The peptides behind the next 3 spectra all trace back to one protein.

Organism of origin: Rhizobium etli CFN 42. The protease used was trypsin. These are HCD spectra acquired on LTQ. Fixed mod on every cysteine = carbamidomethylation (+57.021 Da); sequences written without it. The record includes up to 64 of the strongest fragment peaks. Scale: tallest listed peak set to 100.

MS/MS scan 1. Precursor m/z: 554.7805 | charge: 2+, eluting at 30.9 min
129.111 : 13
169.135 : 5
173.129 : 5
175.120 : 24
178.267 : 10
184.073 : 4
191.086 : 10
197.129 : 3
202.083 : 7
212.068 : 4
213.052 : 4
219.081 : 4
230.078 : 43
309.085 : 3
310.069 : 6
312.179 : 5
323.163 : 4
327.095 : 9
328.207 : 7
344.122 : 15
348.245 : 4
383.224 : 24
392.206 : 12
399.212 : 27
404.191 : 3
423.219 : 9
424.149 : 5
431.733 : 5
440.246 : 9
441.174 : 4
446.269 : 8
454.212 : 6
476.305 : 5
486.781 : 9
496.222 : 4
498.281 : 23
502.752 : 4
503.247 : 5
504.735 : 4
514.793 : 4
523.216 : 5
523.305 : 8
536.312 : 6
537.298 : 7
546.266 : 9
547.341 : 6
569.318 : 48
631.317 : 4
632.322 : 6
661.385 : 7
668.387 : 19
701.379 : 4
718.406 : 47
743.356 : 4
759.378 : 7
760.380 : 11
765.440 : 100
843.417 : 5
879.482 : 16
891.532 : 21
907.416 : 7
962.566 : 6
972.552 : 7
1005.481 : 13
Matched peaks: 169.135 internal PV-CO | 175.120 y1 | 197.129 internal PV | 202.083 a2 | 212.068 b2-H2O | 213.052 b2-NH3 | 230.078 b2 | 312.179 y2 | 327.095 b3-NH3 | 344.122 b3 | 383.224 y7(2+) | 399.212 y3 | 424.149 b4-NH3 | 431.733 y8-NH3(2+) | 440.246 y8(2+) | 441.174 b4 | 498.281 y4 | 523.216 b5-NH3 | 546.266 precursor-NH3(2+) | 569.318 y5 | 668.387 y6 | 765.440 y7 | 879.482 y8
Peptide call: NDNPVAVSHR
Match confidence: 99%

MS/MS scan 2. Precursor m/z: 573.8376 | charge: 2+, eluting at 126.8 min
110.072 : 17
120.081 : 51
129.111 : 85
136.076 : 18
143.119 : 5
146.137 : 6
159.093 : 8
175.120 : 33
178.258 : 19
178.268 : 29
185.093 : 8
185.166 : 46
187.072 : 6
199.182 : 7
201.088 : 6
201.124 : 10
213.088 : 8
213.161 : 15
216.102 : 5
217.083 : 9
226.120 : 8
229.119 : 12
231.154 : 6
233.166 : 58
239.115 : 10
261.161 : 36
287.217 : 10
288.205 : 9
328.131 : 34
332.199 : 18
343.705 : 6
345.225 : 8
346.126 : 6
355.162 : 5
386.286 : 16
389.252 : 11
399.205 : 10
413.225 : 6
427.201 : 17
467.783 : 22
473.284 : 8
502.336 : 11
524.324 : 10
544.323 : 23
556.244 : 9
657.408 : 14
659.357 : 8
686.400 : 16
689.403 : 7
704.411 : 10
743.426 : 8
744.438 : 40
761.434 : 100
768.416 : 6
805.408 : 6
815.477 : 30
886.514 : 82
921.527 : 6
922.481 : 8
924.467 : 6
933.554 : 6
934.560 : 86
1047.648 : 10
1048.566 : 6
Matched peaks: 120.081 Imm-F | 175.120 y1 | 233.166 a2 | 261.161 b2 | 332.199 b3 | 345.225 y3 | 473.284 y4 | 544.323 y5 | 657.408 y6 | 744.438 y7 | 815.477 y8 | 886.514 y9
Peptide call: FLAASLAQLGR
Match confidence: 99%

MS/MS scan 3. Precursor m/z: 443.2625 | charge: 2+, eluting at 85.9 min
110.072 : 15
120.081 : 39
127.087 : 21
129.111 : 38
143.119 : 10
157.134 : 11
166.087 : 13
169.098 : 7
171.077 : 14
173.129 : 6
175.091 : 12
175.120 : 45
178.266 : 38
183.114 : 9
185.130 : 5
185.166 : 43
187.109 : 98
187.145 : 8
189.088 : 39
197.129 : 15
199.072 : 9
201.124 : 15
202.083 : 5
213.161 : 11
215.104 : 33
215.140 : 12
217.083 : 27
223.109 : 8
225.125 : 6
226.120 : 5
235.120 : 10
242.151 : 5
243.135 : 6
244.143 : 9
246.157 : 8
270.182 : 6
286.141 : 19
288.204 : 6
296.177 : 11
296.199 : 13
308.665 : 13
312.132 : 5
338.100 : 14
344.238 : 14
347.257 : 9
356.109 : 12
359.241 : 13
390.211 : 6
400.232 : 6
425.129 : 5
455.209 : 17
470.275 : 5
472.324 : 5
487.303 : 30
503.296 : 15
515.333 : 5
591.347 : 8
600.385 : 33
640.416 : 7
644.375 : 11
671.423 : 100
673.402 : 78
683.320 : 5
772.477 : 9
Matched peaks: 175.120 y1 | 187.109 a2 | 215.104 b2 | 246.157 y2 | 286.141 b3 | 359.241 y3 | 470.275 y4-NH3 | 487.303 y4 | 600.385 y5 | 671.423 y6
Peptide call: DVALQLAR
Match confidence: 99%

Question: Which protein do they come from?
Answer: Probable adenylate cyclase (Possibly two-component response regulator) protein (RHE_CH02136, Q2K8B6).

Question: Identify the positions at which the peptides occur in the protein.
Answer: NDNPVAVSHR (23-32), DVALQLAR (321-328), FLAASLAQLGR (443-453).

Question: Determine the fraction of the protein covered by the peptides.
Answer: 29/502 residues (6%).